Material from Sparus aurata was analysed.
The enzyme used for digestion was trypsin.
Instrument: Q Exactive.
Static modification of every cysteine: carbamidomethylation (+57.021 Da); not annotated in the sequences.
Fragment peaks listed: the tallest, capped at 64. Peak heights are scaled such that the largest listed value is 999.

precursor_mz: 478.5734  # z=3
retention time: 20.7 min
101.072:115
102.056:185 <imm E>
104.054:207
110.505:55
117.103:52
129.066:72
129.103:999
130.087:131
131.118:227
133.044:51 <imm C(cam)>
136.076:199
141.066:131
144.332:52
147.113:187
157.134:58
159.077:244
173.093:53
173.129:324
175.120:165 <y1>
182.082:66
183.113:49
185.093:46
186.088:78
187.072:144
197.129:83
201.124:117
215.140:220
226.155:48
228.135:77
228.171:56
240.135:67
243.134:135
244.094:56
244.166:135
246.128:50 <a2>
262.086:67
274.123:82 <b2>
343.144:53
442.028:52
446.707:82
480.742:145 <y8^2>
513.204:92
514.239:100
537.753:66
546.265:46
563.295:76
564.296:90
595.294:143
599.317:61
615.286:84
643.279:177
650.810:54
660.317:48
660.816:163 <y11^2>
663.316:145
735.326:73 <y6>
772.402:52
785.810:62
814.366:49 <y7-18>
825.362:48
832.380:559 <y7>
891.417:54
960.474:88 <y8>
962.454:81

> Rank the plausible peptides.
{"LCTVKPSTENER": "99%"}

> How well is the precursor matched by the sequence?
The error is +0.2 ppm relative to the theoretical m/z of 478.5733.

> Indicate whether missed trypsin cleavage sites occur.
No site was missed.